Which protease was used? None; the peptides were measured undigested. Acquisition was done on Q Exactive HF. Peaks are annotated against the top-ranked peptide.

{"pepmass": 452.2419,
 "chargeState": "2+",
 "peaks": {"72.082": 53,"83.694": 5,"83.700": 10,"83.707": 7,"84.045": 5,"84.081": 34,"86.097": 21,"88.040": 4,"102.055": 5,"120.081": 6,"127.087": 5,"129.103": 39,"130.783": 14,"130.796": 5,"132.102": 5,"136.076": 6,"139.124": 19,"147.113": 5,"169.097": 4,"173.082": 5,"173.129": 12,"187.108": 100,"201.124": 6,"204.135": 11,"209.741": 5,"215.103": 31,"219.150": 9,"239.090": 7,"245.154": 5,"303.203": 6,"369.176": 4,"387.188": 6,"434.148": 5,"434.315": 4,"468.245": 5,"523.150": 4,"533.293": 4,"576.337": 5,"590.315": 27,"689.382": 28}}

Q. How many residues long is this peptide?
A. 9 amino acid residues.

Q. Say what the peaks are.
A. 147.113 -> y1, 204.135 -> y2, 303.203 -> y3, 533.293 -> y5, 590.315 -> y6, 689.382 -> y7, 215.103 -> b2, 129.103 -> y1-H2O, 88.040 -> a1, 187.108 -> a2, 173.129 -> internal TV-CO, 201.124 -> internal TV, 387.188 -> internal VGET, 72.082 -> imm V, 84.045 -> imm E-H2O, 84.081 -> imm K-NH3, 102.055 -> imm E

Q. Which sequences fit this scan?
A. DVVGETVGK
Conf.: 99%
Not ruled out: none found

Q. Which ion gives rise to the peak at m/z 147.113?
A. m/z: 147.113 | Ion: y1 | Description: the last residue (K), charge 1+

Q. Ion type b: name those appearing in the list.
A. b2.

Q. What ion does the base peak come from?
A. The peak at m/z 187.108 belongs to a2, i.e. the first 2 residues (DV), charge 1+, minus CO.

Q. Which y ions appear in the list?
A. y1, y2, y3, y5, y6 and y7.